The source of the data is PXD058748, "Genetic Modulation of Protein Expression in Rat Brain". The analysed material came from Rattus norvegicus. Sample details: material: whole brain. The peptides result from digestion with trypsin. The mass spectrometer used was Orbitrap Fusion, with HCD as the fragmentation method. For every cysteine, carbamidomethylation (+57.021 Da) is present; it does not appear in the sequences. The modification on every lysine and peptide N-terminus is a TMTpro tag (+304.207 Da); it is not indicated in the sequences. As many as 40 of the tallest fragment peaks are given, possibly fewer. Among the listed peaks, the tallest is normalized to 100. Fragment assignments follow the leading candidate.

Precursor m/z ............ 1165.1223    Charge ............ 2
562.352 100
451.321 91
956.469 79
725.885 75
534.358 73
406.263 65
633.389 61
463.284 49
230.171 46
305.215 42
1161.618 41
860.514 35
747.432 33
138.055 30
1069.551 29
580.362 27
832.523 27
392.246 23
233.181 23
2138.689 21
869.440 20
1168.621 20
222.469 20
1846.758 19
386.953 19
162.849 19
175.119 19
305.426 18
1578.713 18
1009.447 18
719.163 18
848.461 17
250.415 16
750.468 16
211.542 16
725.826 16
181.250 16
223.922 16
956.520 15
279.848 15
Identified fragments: 451.321: y1 | 580.362: y2 | 869.440: y4 | 956.469: y5 | 1069.551: y6 | 1168.621: y7 | 406.263: b1 | 463.284: b2 | 562.352: b3 | 633.389: b4 | 747.432: b6 | 860.514: b7 | 1161.618: b9 | 534.358: a3 | 832.523: a7 | 305.215: intact tag
Sequences that fit:
1) TGVAGGLWDVLSCEEK - firm, 99%
Mods: only the fixed ones; Chemical formula: C90[13C]14H167N21[15N]4O32S; Precursor mass error: +0.8 ppm; Explained intensity: 60%; Backbone bonds with an ion: 12 of 15; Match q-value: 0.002; Organism: Rattus norvegicus; Precursor neutral mass: 2328.230 Da; Order taken from the database: W8-D9, C13-E14